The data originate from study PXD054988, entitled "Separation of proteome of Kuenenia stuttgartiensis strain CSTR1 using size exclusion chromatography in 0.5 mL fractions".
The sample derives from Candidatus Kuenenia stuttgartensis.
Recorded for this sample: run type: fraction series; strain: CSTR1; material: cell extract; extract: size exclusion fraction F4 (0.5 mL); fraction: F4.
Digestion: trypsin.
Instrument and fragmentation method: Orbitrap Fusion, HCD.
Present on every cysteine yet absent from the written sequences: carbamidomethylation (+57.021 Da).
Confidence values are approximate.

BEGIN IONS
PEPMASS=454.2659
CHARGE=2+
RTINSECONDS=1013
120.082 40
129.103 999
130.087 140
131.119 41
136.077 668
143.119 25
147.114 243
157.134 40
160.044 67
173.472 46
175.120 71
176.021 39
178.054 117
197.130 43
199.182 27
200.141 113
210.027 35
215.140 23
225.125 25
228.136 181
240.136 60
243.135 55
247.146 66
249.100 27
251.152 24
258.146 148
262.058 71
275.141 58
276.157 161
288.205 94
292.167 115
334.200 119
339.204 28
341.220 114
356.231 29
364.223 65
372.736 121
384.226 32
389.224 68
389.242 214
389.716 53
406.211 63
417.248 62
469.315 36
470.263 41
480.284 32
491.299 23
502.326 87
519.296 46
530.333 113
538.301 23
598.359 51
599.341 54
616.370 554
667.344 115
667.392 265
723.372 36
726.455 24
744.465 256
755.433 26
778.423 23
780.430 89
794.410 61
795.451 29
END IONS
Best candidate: YKNILEK (fairly high, 90%)
Modified residues: none
Formula: C42H70N10O12
Monoisotopic mass: 906.5175 Da
Precursor error: -0.2 ppm
Matched intensity: 69%
Observed mass: 906.517 Da
Order taken from the database: none
Labelled peaks:
| m/z | ion |
|---|---|
| 129.10 | y1-H2O |
| 130.09 | y1-NH3 |
| 136.08 | imm Y |
| 147.11 | y1 |
| 200.14 | internal NI-CO |
| 215.14 | internal LE-CO |
| 225.13 | internal LE-H2O |
| 228.14 | internal NI |
| 243.14 | internal LE |
| 258.15 | y2-H2O |
| 275.14 | b2-NH3 |
| 276.16 | y2 |
| 292.17 | b2 |
| 341.22 | internal NIL |
| 356.23 | internal KNI |
| 364.22 | y6-NH3 2+ |
| 372.74 | y6 2+ |
| 389.24 | y3 |
| 406.21 | b3 |
| 469.32 | internal KNIL |
| 470.26 | internal NILE |
| 491.30 | a4 |
| 502.33 | y4 |
| 519.30 | b4 |
| 598.36 | y5-H2O |
| 599.34 | y5-NH3 |
| 616.37 | y5 |
| 726.46 | y6-H2O |
| 744.47 | y6 |